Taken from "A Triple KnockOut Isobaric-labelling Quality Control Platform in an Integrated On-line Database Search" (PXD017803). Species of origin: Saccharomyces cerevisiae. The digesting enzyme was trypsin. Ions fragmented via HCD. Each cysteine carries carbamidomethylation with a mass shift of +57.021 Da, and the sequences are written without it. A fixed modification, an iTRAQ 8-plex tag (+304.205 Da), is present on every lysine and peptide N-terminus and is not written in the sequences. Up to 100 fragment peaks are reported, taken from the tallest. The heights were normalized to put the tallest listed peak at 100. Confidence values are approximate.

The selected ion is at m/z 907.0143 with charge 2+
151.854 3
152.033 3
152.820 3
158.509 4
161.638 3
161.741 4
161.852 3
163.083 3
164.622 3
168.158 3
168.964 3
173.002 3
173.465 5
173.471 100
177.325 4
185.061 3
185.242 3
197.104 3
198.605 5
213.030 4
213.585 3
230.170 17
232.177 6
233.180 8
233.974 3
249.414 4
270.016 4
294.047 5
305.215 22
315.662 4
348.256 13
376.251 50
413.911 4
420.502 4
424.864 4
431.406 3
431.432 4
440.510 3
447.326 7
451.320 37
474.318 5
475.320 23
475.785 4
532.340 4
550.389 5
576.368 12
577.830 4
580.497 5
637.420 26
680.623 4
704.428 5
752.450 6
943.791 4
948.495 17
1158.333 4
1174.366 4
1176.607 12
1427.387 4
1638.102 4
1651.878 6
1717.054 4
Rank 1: AVTQEDIDSVK (confidence 99%)
Calculated mass: 1812.0090 Da
Precursor mass error: +2.8 ppm
Explained intensity: 44%
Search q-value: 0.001
Organism: Saccharomyces cerevisiae
Neutral mass: 1812.014 Da
Order not shown by the fragments: E5-D6
Fragment annotation: 305.22 cleaved tag, 348.26 a1, 376.25 b1, 447.33 a2, 451.32 y1, 475.32 b2, 550.39 y2, 576.37 b3, 637.42 y3, 704.43 b4, 752.45 y4, 948.50 b6, 1176.61 b8